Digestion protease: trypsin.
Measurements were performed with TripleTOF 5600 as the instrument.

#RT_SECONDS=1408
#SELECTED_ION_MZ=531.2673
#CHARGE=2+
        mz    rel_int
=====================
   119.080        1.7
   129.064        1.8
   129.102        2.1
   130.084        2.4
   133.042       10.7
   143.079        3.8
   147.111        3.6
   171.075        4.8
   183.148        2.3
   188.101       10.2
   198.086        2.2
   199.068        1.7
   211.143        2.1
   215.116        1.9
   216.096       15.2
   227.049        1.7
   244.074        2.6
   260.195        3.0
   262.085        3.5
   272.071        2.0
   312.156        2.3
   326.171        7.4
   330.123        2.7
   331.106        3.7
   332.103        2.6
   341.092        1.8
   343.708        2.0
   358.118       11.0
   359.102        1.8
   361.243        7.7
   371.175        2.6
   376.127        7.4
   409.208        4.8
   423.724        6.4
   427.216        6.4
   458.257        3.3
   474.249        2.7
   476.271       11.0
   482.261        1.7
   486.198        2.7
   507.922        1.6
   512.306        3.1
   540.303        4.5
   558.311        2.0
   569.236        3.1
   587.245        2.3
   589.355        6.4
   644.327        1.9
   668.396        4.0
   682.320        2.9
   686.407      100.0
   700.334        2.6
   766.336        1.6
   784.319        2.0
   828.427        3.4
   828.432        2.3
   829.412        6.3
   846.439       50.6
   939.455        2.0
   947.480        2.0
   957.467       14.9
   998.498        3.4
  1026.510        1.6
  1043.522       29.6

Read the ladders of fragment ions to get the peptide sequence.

Neutral mass 1060.520 Da (precursor m/z 531.2673, 2+).

y series, read from the C-terminus, starting from water plus a proton (19.018):
y1 147.111: +128.093 = K
y2 260.195: +113.084 = L/I
y3 361.243: +101.048 = T
y4 476.271: +115.028 = D
y5 589.355: +113.084 = L/I
y6 686.407: +97.052 = P
y7 846.439: +160.032 = C(+57.02)
y8 947.480: +101.041 = T
Subtract the last y ion from the whole peptide (MH+): 114.05 = N

b ladder as read from the N-terminus, with a proton (1.007) as the base:
b2 216.096: +215.089 = possibly N + T, or Q + S (order not shown)
b3 376.127: +160.031 = C(+57.02)

The spectrum is assigned to NTC[Carbamidomethyl]PIDTLK, calculated mass 1060.522 Da. The masses do not tell L from I, so that choice is not read from the ladders.

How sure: 99%
Peaks accounted for: 129.102 (y1-H2O), 130.084 (y1-NH3), 133.042 (imm C(cam)), 147.111 (y1), 183.148 (internal PI-CO), 188.101 (a2), 198.086 (b2-H2O), 199.068 (b2-NH3), 211.143 (internal PI), 216.096 (b2), 244.074 (internal TC[Carbamidomethyl]-H2O), 260.195 (y2), 262.085 (internal TC[Carbamidomethyl]), 326.171 (internal PID), 343.708 (y6^2), 358.118 (b3-H2O), 359.102 (b3-NH3), 361.243 (y3), 371.175 (internal C[Carbamidomethyl]PI), 376.127 (b3), 423.724 (y7^2), 427.216 (internal PIDT), 458.257 (y4-H2O), 474.249 (y8^2), 476.271 (y4), 486.198 (internal C[Carbamidomethyl]PID), 540.303 (internal PIDTL), 569.236 (b5-NH3), 589.355 (y5), 668.396 (y6-H2O), 686.407 (y6), 784.319 (b7-H2O), 828.427 (y7-H2O), 829.412 (y7-NH3), 846.439 (y7), 947.480 (y8)